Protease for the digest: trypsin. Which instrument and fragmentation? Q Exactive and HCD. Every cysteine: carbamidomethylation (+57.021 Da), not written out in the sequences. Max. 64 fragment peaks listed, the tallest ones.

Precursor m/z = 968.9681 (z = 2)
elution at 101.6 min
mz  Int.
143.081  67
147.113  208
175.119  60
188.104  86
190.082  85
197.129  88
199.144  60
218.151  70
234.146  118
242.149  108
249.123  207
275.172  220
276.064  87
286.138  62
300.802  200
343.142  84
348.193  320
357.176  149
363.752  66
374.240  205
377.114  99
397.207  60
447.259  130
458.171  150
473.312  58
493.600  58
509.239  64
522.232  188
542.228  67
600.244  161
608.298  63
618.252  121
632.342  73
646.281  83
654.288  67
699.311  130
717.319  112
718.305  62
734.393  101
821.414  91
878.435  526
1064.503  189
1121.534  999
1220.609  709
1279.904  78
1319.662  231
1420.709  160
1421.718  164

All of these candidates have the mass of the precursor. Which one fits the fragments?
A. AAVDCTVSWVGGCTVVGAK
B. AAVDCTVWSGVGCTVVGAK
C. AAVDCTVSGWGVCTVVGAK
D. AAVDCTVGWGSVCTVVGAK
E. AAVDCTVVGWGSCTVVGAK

E
The b and y ion matches total 14 for A, 14 for B, 14 for C, 14 for D and 18 for E.

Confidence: secure
Annotation:
ion	m/z
b2	143.081
y1	147.113
internal-VV	199.144
y2	218.151
b3	242.149
y3	275.172
internal-DC	276.064
internal-AVD	286.138
b4	357.176
y4	374.240
internal-DCT	377.114
y5	473.312
b6-H2O	600.244
b6	618.252
b7-H2O	699.311
b7	717.319
y7	734.393
y8	821.414
y9	878.435
y10	1064.503
y11	1121.534
y12	1220.609
y13	1319.662
y14	1420.709
y14 isotope	1421.718